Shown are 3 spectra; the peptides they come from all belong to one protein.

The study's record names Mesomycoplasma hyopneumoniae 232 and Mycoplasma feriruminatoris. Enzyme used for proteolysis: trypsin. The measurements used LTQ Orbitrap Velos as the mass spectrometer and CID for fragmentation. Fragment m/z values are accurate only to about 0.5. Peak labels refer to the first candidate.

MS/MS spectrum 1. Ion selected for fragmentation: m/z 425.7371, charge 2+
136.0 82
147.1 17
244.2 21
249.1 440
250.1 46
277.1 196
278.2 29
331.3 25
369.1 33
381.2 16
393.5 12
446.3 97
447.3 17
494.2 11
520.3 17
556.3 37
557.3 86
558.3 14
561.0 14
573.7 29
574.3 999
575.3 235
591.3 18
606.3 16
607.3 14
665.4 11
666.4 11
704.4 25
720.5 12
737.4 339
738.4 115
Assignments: 331.3 -> y3 | 446.3 -> y4 | 574.3 -> y5 | 737.4 -> y6 | 369.1 -> y6++ | 277.1 -> b2 | 591.3 -> b5 | 704.4 -> b6 | 556.3 -> y5-H2O | 557.3 -> y5-NH3 | 249.1 -> a2 | 136.0 -> imm Y | 447.3 -> y4 iso1 | 558.3 -> y5-NH3 iso1 | 575.3 -> y5 iso1 | 738.4 -> y6 iso1
ID: IYQDAIK
Probability correct: 99%

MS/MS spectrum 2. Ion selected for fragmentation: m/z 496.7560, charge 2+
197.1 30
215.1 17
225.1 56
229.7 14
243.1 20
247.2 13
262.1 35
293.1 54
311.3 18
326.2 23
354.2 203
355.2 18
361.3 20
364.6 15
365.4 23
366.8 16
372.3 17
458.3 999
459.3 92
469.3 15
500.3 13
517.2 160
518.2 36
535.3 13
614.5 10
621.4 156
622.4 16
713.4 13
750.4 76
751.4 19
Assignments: 262.1 -> y2 | 361.3 -> y3 | 458.3 -> y4 | 621.4 -> y5 | 750.4 -> y6 | 243.1 -> b2 | 535.3 -> b4 | 225.1 -> b2-H2O | 354.2 -> b3-H2O | 517.2 -> b4-H2O | 355.2 -> b3-H2O iso1 | 459.3 -> y4 iso1 | 518.2 -> b4-H2O iso1 | 622.4 -> y5 iso1 | 751.4 -> y6 iso1
ID: ELEYPVSR
Probability correct: 99%

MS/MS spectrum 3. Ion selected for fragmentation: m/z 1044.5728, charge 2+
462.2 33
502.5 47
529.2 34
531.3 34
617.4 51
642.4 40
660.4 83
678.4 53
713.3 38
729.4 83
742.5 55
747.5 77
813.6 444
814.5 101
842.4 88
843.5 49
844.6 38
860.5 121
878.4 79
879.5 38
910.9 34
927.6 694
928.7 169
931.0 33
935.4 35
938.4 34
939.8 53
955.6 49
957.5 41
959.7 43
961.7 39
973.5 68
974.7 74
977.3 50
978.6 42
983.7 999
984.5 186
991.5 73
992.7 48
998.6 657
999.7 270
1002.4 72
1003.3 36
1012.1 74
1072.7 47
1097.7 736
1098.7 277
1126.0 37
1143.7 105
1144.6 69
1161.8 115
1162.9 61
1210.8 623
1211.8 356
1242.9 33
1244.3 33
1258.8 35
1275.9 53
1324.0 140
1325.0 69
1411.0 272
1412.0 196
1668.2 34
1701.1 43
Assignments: 502.5 -> y4 | 617.4 -> y5 | 813.6 -> y7 | 927.6 -> y8 | 998.6 -> y9 | 1097.7 -> y10 | 1210.8 -> y11 | 1324.0 -> y12 | 1411.0 -> y13 | 1668.2 -> y16 | 678.4 -> b7 | 878.4 -> b9 | 991.5 -> b10 | 1161.8 -> b12 | 660.4 -> b7-H2O | 747.5 -> b8-H2O | 860.5 -> b9-H2O | 973.5 -> b10-H2O | 1072.7 -> b11-H2O | 1143.7 -> b12-H2O | 1258.8 -> b13-NH3 | 814.5 -> y7 iso1 | 879.5 -> b9 iso1 | 928.7 -> y8 iso1 | 992.7 -> b10 iso1 | 999.7 -> y9 iso1 | 1098.7 -> y10 iso1 | 1144.6 -> b12-H2O iso1 | 1162.9 -> b12 iso1 | 1211.8 -> y11 iso1 | 1325.0 -> y12 iso1 | 1412.0 -> y13 iso1
ID: ESGFSGISIIVANPVDIITR
Probability correct: 99%

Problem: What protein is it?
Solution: L-lactate dehydrogenase (ldh, P0C0J2, Mesomycoplasma hyopneumoniae).

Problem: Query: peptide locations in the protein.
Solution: ESGFSGISIIVANPVDIITR (109-128), ELEYPVSR (211-218), IYQDAIK (307-313).

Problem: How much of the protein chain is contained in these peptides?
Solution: 11% coverage, from 35 of 315 residues.